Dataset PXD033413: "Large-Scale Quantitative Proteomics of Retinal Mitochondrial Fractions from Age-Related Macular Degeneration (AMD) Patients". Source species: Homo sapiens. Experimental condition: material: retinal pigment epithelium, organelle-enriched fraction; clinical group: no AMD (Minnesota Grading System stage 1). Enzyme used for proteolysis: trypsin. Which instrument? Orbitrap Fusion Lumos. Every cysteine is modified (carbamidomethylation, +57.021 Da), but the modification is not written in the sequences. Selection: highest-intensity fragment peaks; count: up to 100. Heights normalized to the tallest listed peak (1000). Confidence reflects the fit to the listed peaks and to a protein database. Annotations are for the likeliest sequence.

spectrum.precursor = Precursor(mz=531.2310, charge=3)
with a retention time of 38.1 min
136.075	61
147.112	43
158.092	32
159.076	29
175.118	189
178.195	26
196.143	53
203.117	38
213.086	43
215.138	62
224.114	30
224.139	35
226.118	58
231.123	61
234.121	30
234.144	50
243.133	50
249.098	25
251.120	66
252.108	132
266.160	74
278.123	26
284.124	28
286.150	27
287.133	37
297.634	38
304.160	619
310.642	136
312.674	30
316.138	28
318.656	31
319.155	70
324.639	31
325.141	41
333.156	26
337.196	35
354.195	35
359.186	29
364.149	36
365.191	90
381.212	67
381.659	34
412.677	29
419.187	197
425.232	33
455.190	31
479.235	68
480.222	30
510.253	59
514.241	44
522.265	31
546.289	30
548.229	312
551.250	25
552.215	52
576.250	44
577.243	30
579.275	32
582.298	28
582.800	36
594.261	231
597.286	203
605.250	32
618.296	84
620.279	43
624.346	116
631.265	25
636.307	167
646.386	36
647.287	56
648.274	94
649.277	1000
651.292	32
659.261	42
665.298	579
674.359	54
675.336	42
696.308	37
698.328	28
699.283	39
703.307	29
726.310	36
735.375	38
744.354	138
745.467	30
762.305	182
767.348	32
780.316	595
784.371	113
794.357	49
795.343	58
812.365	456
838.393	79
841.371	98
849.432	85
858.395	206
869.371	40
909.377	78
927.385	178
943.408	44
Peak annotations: 158.092 y1-NH3, 175.118 y1, 224.114 a3, 252.108 b3, 286.150 y2-H2O, 287.133 y2-NH3, 297.634 b6++, 304.160 y2, 316.138 y5-H2O++, 324.639 b7-NH3++, 325.141 y5++, 333.156 b7++, 337.196 a4, 365.191 b4, 381.659 y6-H2O++, 419.187 y3, 455.190 y7-H2O++, 479.235 b5, 480.222 internal HIND, 548.229 y4, 576.250 b6-H2O, 594.261 b6, 631.265 y5-H2O, 647.287 b7-H2O, 648.274 b7-NH3, 649.277 y5, 665.298 b7, 762.305 y6-H2O, 780.316 y6, 784.371 a8, 794.357 b8-H2O, 795.343 b8-NH3, 812.365 b8, 909.377 y7-H2O, 927.385 y7, 943.408 b9
Leading candidate: GGHINDAFMTEDER [99%]
Mods: none | Explained intensity: 62% | Bonds covered: 11 of 13 | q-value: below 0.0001